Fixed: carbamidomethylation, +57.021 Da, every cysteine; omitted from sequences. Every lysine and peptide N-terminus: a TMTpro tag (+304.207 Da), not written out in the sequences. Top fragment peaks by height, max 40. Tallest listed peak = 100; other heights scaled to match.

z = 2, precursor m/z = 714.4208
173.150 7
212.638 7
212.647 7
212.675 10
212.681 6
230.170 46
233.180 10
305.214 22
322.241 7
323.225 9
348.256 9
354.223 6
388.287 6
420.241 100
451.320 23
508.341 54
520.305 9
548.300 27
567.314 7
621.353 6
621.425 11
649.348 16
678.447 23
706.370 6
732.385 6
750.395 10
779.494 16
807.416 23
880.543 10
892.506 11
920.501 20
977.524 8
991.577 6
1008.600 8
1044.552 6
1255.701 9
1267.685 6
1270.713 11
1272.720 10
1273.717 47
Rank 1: DQTTGLGK (confidence 0.99)
Modifications: only the fixed ones; Theoretical neutral mass: 1426.8277 Da; Mass error: -0.4 ppm; Matched intensity: 64%; Bond coverage: 7 of 7; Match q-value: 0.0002; Source protein: Advillin (Avil, Q9WU06); Location: 350-357; Residues whose order the peaks leave open: none
Identified fragments:
451.320,y1
508.341,y2
621.425,y3
678.447,y4
779.494,y5
880.543,y6
1008.600,y7
420.241,b1
548.300,b2
649.348,b3
750.395,b4
807.416,b5
920.501,b6
977.524,b7
991.577,y7-NH3
732.385,b4-H2O
520.305,a2
621.353,a3
892.506,a6
305.214,whole tag

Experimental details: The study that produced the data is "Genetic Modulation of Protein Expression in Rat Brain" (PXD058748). Species: Rattus norvegicus. Sample details: material: whole brain. Protease: trypsin. Recorded with HCD fragmentation (instrument: Orbitrap Fusion).